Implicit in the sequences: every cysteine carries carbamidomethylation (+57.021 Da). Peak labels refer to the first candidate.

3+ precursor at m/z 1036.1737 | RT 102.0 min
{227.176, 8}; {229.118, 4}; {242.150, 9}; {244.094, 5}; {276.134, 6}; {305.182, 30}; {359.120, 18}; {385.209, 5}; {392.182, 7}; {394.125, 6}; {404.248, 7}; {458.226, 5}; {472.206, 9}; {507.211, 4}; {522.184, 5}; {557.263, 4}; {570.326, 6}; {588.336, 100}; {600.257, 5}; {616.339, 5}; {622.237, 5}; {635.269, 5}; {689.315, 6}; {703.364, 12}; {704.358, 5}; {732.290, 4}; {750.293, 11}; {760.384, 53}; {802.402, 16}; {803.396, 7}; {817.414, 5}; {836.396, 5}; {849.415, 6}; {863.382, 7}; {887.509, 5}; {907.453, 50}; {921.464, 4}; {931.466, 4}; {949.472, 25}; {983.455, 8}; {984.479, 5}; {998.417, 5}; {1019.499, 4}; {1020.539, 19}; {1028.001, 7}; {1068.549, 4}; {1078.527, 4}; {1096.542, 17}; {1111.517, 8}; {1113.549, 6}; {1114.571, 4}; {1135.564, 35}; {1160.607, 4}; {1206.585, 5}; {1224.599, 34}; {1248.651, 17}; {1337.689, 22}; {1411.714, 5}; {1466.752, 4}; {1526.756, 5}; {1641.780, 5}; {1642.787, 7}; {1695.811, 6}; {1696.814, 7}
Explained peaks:
- y3 +TGK, 305.182
- y4 +V, 404.248
- y6 +PS, 588.336
- y7 +D, 703.364
- y8 +G, 760.384
- y9 +F, 907.453
- y10 +L, 1020.539
- y11 +D, 1135.564
- y12 +L, 1248.651
- y13 +Y, 1411.714
- y15 +DD, 1641.780
- b2 +IL, 227.176
- b5 +LEM[+15.9949], 616.339
- b7 +GE, 802.402
- b8 +F, 949.472
- b9 +F, 1096.542
- b10 +Q, 1224.599
- b11 +I, 1337.689
- b14 +QDD, 1695.811
- y6-18, 570.326
- b8-18, 931.466
- b9-18, 1078.527
- b10-64, 1160.607
- b10-18, 1206.585
- a9, 1068.549
- int LD, 229.118
- int QI, 242.150
- int QD, 244.094
- int FQ, 276.134
- int QDD, 359.120
- int PSVT, 385.209
- int DYL, 392.182
- int DDY, 394.125
- int IQDD, 472.206
- int DDYL, 507.211
- int QDDY, 522.184
- y15 M+1, 1642.787
- b14 M+1, 1696.814
Assignment: ILLEM[+15.9949]GEFFQIQDDYLDLFGDPSVTGK
Reliability: near certain, 99%
Alternative assignments: n/a
Mods: oxidation on M5
Formula: C142H212N30O46S
Monoisotopic mass: 3105.4893 Da
Share of listed intensity explained: 80%
Bonds covered: 18 of 26
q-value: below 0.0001
Source protein: Farnesyl pyrophosphate synthase (FDPS, P14324)
Location: 297-323
Neutral mass: 3105.499 Da
Order not fixed by the main ion series: L3-M5, G6-E7, P22-S23, T25-K27

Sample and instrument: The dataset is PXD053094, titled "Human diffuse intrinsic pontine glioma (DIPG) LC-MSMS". The sample was sourced from Homo sapiens. Proteolysis: trypsin. MS2 spectra: HCD, acquired on Q Exactive HF.